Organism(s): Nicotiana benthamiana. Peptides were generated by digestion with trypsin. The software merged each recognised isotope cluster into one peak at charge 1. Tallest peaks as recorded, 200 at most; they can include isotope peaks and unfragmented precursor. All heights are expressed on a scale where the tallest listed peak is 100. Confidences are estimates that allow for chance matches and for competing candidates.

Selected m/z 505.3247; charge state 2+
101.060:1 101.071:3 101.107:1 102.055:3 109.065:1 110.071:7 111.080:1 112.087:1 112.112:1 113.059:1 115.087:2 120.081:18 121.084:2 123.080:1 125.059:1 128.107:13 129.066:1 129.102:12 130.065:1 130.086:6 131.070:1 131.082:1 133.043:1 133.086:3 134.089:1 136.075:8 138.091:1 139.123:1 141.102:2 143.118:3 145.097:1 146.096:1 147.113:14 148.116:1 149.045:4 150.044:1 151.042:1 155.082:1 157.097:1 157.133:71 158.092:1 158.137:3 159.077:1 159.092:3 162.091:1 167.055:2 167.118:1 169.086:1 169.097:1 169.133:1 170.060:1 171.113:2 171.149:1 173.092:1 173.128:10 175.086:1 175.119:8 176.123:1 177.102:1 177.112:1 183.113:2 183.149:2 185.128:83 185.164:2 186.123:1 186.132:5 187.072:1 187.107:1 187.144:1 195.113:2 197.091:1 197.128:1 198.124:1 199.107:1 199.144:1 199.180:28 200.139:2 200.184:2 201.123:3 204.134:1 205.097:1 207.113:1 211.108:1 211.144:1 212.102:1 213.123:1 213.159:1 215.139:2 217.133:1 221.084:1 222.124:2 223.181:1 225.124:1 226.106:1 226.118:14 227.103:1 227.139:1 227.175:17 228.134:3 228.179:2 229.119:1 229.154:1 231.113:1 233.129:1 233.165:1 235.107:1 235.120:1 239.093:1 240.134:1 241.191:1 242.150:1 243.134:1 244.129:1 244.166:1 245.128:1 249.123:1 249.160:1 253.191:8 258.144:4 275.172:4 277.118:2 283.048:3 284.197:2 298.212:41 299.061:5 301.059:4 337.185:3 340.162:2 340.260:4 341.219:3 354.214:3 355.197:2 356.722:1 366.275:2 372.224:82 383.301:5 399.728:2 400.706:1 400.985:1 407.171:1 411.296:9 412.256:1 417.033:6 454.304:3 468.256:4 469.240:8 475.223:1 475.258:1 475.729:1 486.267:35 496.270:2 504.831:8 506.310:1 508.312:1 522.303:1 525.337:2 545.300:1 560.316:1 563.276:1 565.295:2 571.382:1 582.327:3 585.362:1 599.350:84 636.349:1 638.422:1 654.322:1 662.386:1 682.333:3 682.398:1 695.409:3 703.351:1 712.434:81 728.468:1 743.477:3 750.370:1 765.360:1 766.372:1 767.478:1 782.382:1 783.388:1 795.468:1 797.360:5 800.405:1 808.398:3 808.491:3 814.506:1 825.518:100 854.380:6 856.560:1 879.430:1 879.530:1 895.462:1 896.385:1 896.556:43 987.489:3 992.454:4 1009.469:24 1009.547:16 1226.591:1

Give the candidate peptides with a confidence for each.
LALLLNPQK (0.99)

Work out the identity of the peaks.
- 101.071: Q immonium
- 101.107: K immonium
- 129.102: y1-H2O
- 130.086: y1-NH3
- 147.113: y1
- 148.116: y1 13C
- 157.133: a2
- 158.137: a2 13C
- 167.118: b2-H2O
- 185.128: b2
- 186.132: b2 13C
- 198.124: int. PQ-CO
- 199.180: int. LL-CO
- 200.139: int. LN-CO
- 200.184: int. LL-CO 13C
- 212.102: int. NP
- 226.118: int. PQ
- 227.175: int. LL
- 228.134: int. LN
- 228.179: int. LL 13C
- 258.144: y2-NH3
- 275.172: y2
- 298.212: b3
- 340.162: int. NPQ
- 340.260: int. LLL
- 341.219: int. LLN
- 354.214: y3-H2O
- 355.197: y3-NH3
- 356.722: y6++
- 372.224: y3
- 383.301: a4
- 411.296: b4
- 454.304: int. LLLN
- 468.256: y4-H2O
- 469.240: y4-NH3
- 486.267: y4
- 582.327: y5-NH3
- 599.350: y5
- 638.422: b6
- 695.409: y6-NH3
- 712.434: y6
- 808.491: y7-NH3
- 825.518: y7
- 879.530: y8-NH3
- 896.556: y8

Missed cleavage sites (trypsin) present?
None were missed.

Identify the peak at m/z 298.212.
For m/z 298.212, the assignment is b3: the first 3 residues (LAL), charge 1+.